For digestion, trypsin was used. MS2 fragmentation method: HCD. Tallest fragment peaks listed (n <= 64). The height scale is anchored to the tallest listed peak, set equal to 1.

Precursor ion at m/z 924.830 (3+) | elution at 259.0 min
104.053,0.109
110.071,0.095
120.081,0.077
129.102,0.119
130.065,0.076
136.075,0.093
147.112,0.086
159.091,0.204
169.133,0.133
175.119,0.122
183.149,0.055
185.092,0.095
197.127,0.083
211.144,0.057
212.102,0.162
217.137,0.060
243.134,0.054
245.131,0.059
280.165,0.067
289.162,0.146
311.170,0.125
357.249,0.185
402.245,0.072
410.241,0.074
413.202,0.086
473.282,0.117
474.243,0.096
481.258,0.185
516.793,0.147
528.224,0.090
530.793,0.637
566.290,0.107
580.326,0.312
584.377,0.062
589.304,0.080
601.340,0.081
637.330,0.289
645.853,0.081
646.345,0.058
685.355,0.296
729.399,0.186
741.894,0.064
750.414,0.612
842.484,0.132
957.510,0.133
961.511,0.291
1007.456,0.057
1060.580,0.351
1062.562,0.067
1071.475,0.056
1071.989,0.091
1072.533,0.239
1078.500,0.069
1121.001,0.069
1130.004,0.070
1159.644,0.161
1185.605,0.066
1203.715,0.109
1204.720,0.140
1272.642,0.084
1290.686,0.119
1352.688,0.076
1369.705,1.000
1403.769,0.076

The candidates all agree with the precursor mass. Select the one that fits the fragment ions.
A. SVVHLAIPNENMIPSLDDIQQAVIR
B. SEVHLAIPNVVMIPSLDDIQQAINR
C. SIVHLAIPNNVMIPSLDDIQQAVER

Pick B, SEVHLAIPNVVMIPSLDDIQQAINR. Matches among the b and y ions: 3 for A, 25 for B and 5 for C.

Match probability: 99%
Ions assigned:
y1 175.119
y2 289.162
y3 402.245
y4 473.282
y5 601.340
y6 729.399
y7 842.484
y8 957.510
y9 1072.533
y11 1272.642
y12 1369.705
y12 2+ 685.355
y13 2+ 741.894
b5 566.290
b6 637.330
b7 750.414
b9 961.511
b9 2+ 481.258
b10 1060.580
b10 2+ 530.793
b11 1159.644
b11 2+ 580.326
b12 1290.686
b12 2+ 645.853
b13 1403.769
y12-NH3 1352.688
IP-CO internal 183.149
PS internal 185.092
IP internal 211.144
PN internal 212.102
MI-CO internal 217.137
MI internal 245.131
PNV internal 311.170
PNVV internal 410.241
PSLD internal 413.202
imm(M) 104.053
imm(H) 110.071